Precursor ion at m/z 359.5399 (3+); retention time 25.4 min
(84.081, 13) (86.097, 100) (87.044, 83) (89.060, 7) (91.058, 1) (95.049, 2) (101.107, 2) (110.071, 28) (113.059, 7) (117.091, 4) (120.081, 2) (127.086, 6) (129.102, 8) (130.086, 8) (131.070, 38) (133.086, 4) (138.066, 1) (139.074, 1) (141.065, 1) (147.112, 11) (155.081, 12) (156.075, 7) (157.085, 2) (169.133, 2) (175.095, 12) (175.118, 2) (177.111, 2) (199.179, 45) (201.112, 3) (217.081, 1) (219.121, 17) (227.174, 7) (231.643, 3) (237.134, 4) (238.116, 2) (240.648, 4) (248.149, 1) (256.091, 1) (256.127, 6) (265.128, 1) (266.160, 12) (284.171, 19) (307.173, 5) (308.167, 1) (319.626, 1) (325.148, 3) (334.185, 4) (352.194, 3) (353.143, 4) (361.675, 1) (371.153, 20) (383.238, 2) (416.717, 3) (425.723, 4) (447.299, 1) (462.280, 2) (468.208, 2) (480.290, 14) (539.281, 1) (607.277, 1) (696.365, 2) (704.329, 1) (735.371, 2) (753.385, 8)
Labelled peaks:
| m/z | ion |
|---|---|
| 147.112 | y1 |
| 284.171 | y2 |
| 383.238 | y3 |
| 480.290 | y4 |
| 240.648 | y4²⁺ |
| 696.365 | y6 |
| 753.385 | y7 |
| 425.723 | y8²⁺ |
| 227.174 | b2 |
| 129.102 | y1-H2O |
| 130.086 | y1-NH3 |
| 266.160 | y2-H2O |
| 462.280 | y4-H2O |
| 735.371 | y7-H2O |
| 416.717 | y8-H2O²⁺ |
| 199.179 | a2 |
| 127.086 | internal-PG-CO |
| 155.081 | internal-PG |
| 217.081 | internal-TD |
| 237.134 | internal-VH |
| 238.116 | internal-PGT-H2O |
| 256.127 | internal-PGT |
| 334.185 | internal-PVH |
| 371.153 | internal-PGTD |
| 468.208 | internal-PGTDP |
| 84.081 | imm. K-NH3 |
| 86.097 | imm. L/I |
| 101.107 | imm. K |
| 110.071 | imm. H |
Candidates, best first:
1. LLPGTDPVHK, 0.99
Monoisotopic mass: 1075.6026 Da; Explained intensity: 60%; Bond coverage: 7 of 9; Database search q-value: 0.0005; Protein: ATP-dependent zinc metalloprotease FtsH (ftsH, A0A0K2GB75); Precursor neutral mass: 1075.598 Da; Order taken from the database: T5-D6

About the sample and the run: organism=Nitrospira moscoviensis. Conditions of this sample: run type: fraction series; strain: M-1; genome: NZ_CP011801.1; material: cells; medium: NOB mineral salts medium with nitrite; setting: membrane bioreactor, steady state; extract: soluble protein fraction, high pH reversed-phase fractionated; fraction: high pH fraction 4. Digestion was done with trypsin. Note that the instrument was Q Exactive.